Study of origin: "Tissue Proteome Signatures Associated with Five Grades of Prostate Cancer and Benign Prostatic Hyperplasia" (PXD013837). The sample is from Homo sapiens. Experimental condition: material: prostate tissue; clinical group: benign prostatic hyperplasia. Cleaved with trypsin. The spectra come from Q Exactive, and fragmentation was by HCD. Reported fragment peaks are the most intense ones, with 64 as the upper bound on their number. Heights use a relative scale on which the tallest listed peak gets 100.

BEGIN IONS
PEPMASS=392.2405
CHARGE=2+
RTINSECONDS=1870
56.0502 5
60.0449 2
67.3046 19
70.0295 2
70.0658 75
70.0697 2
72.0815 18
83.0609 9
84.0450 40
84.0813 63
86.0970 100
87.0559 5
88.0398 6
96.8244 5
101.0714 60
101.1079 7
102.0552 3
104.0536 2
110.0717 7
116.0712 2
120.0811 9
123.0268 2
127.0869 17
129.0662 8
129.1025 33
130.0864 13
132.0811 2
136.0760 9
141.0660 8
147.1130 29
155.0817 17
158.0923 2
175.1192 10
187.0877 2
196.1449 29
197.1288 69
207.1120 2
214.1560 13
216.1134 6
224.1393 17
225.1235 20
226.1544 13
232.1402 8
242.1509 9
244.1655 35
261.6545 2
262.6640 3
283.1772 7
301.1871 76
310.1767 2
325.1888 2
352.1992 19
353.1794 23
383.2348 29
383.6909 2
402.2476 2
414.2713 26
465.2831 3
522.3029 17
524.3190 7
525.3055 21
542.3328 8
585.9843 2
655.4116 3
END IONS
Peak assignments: 70.0658 = immonium P, 84.0450 = immonium Q-NH3, 84.0813 = immonium K-NH3, 86.0970 = immonium L/I, 101.0714 = a1, 101.1079 = immonium K, 127.0869 = internal-GP-CO, 129.1025 = y1-H2O, 130.0864 = y1-NH3, 147.1130 = y1, 155.0817 = internal-GP, 214.1560 = a2, 224.1393 = b2-H2O, 225.1235 = b2-NH3, 226.1544 = y2-H2O, 242.1509 = b2, 244.1655 = y2, 283.1772 = y3-H2O, 301.1871 = y3, 352.1992 = b3-H2O, 353.1794 = b3-NH3, 383.2348 = prec-H2O 2+, 414.2713 = y4, 465.2831 = b4-H2O, 522.3029 = b5-H2O, 525.3055 = y5-NH3, 542.3328 = y5, 655.4116 = y6
Matches:
#1 QLQLGPK [99%]
Modifications: none
Chemical formula: C35H62N10O10
Theoretical neutral mass: 782.4650 Da
Error: +1.8 ppm
Share of listed intensity explained: 74%
Bonds covered: 6 of 6
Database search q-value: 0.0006
Source protein: Synemin (SYNM, O15061)
Species: Homo sapiens
Neutral mass: 782.466 Da
Residues the ladder does not order: none